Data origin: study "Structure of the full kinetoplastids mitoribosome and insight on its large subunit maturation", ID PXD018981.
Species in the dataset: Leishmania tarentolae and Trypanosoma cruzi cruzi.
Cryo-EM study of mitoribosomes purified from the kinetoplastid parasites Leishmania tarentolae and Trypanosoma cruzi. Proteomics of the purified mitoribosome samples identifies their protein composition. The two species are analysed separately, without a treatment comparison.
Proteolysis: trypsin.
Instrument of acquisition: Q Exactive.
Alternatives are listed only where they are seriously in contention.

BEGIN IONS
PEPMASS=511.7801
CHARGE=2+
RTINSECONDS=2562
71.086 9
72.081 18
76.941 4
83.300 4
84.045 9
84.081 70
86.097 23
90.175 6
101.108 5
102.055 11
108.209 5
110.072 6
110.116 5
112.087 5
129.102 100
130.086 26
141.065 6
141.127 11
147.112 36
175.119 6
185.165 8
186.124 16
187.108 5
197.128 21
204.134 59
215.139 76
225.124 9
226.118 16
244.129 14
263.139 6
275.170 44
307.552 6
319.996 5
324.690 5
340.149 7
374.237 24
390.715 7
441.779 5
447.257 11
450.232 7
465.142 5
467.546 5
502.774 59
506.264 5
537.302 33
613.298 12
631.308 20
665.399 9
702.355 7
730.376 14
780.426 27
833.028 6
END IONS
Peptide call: ELDKYVAGK
Conf.: 0.99
Other possibilities: nothing close
Elemental formula: C46H75N11O15
Error: +1.2 ppm
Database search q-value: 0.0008
Order taken from the database: none
Peak assignments:
72.081,immonium V
84.045,immonium E-18
84.081,immonium K-17
86.097,immonium L/I
101.108,immonium K
102.055,a1
129.102,y1-18
130.086,y1-17
147.112,y1
186.124,y2-18
187.108,y2-17
204.134,y2
215.139,a2
225.124,b2-18
244.129,DK internal
263.139,YV internal
275.170,y3
324.690,y6-17(2+)
340.149,b3-18
374.237,y4
390.715,y7(2+)
447.257,y8(2+)
502.774,parent-18(2+)
537.302,y5
631.308,b5-18
665.399,y6
730.376,b6-18
780.426,y7